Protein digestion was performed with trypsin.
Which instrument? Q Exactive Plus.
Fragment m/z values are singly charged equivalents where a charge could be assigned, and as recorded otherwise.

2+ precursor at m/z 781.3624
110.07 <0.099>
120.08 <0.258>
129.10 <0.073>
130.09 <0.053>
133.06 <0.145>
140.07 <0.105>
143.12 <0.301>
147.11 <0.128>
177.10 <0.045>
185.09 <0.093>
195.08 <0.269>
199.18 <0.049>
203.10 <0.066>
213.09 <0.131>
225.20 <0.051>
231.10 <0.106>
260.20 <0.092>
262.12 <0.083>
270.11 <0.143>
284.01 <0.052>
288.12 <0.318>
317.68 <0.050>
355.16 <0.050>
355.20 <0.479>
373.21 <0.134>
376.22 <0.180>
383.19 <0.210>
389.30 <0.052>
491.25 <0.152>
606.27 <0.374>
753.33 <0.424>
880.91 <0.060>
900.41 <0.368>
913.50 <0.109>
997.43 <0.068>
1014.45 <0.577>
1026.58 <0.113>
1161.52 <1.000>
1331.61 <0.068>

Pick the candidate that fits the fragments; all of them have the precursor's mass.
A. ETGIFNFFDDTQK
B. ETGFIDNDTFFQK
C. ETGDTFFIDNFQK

The answer is ETGIFNFFDDTQK, option A.

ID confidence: 99%
Fragment annotation: 120.08 immonium F | 129.10 y1-H2O+ | 130.09 y1-NH3+ | 147.11 y1+ | 203.10 a2+ | 213.09 b2-H2O+ | 231.10 b2+ | 262.12 int. FN | 270.11 b3-H2O+ | 288.12 b3+ | 376.22 y3+ | 383.19 b4-H2O+ | 491.25 y4+ | 606.27 y5+ | 753.33 y6+ | 900.41 y7+ | 997.43 y8-NH3+ | 1014.45 y8+ | 1161.52 y9+ | 1331.61 y11+